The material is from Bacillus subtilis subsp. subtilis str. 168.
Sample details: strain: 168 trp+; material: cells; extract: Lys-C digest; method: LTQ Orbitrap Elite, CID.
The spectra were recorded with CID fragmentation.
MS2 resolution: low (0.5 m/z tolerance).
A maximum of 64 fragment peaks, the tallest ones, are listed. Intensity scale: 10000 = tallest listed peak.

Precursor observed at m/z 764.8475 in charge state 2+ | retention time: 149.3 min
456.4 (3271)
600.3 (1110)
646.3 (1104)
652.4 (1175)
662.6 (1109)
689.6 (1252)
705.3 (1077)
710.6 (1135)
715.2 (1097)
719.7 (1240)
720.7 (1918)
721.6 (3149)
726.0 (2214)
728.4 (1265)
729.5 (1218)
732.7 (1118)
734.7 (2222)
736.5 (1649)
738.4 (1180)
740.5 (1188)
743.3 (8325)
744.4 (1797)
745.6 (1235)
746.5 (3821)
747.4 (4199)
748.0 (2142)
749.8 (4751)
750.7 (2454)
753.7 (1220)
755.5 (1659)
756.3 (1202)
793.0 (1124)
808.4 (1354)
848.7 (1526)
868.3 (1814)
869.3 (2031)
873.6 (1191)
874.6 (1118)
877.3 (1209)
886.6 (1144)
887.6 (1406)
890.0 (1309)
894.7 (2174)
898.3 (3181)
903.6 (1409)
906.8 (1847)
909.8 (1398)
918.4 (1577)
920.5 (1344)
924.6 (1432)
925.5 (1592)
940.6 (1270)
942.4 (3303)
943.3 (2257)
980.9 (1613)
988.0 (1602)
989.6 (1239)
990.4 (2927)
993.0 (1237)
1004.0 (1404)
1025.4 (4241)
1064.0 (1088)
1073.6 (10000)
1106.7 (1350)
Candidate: [+43.0058]-GQNIWDYWFEK
Match confidence: 85%
Other contenders: something else (confidence 15%)
Formula: C73H93N17O20
Precursor error: +1.4 ppm
Explained intensity: 12%
Bond coverage: 3 of 10
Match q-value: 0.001
From protein: 6-phospho-beta-glucosidase GmuD (gmuD, O05508)
Location: 34-44
Taxon: Bacillus subtilis
Neutral mass: 1527.680 Da
Fragment assignments:
mz,ion
887.6,y6
1073.6,y7
456.4,b4
920.5,b7